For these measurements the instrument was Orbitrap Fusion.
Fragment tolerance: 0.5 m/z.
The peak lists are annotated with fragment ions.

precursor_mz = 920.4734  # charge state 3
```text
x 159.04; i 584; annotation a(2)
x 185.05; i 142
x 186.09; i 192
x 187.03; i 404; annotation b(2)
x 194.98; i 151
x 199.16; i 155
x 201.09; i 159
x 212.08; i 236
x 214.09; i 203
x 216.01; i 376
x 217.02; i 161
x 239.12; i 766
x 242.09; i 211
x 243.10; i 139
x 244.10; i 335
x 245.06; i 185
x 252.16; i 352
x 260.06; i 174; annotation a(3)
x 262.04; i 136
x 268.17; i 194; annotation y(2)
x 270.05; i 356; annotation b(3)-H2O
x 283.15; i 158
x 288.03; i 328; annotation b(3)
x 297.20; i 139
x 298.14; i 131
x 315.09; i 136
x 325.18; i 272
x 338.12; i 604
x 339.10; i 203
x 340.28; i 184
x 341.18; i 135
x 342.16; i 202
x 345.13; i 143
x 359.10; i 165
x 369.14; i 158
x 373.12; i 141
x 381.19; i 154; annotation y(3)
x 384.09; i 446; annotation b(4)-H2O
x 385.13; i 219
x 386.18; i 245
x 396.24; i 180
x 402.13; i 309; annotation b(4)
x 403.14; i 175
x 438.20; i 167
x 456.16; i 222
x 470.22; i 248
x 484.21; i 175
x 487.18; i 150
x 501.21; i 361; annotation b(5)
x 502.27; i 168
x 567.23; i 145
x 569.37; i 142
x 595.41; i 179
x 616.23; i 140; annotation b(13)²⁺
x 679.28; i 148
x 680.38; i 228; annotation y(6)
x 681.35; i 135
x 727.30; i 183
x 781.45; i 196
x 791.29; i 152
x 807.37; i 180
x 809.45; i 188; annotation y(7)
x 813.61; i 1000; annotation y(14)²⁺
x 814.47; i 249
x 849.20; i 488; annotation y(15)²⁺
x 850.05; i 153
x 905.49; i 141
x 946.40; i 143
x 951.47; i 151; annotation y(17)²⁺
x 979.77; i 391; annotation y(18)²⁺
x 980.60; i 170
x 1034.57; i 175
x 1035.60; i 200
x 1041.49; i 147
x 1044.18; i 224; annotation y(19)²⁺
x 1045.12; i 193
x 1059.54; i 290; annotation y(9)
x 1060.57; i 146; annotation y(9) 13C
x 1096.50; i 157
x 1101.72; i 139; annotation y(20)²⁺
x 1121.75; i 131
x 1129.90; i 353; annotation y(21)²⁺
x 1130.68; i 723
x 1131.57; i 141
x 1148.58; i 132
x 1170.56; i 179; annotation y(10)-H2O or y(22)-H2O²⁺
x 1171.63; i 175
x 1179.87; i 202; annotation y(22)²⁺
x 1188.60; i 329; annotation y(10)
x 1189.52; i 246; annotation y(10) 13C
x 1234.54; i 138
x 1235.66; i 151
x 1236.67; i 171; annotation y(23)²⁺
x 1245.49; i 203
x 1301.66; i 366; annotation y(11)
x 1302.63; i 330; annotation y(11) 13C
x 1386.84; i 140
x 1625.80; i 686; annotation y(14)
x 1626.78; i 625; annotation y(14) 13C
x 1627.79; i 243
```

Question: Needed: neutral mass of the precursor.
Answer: First m/z − 1.00728, then × 3: 2758.398 Da.

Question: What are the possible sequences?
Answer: DATNVGDEGGFAPNILENK(+8.01)EGLELLK(+8.01) (0.99)